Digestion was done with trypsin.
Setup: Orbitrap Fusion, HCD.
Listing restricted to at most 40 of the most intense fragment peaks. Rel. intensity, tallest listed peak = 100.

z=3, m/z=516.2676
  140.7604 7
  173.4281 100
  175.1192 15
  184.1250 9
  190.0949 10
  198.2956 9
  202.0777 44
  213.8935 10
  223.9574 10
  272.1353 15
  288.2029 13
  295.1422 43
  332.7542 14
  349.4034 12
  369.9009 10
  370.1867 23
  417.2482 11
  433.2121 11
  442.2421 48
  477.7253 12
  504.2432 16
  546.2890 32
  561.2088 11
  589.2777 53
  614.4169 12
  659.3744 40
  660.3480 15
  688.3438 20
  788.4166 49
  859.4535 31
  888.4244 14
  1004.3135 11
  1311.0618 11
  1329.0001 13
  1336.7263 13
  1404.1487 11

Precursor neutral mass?
It comes to 1545.781 Da, via (m/z − 1.00728) × 3.

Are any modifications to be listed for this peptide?
Yes. To be listed: deamidation on N2 and oxidation on M5.

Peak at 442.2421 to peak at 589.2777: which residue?
Taking the difference yields 147.0356, in agreement with methionine (M) with oxidation, residue mass 147.0354.

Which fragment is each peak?
175.1192 [y1]; 288.2029 [y2]; 417.2482 [y3]; 546.2890 [y4]; 659.3744 [y5]; 788.4166 [y6]; 859.4535 [y7]; 272.1353 [b2]; 442.2421 [b4]; 589.2777 [b5]; 295.1422 [b5 2+]; 688.3438 [b6]; 888.4244 [b8]; 660.3480 [a6]

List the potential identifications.
1) RN(+0.98)GLM(+15.99)VAEIEELR, confident

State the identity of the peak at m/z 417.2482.
m/z 417.2482 is assigned as y3, that is, the last 3 residues (ELR), charge 1+.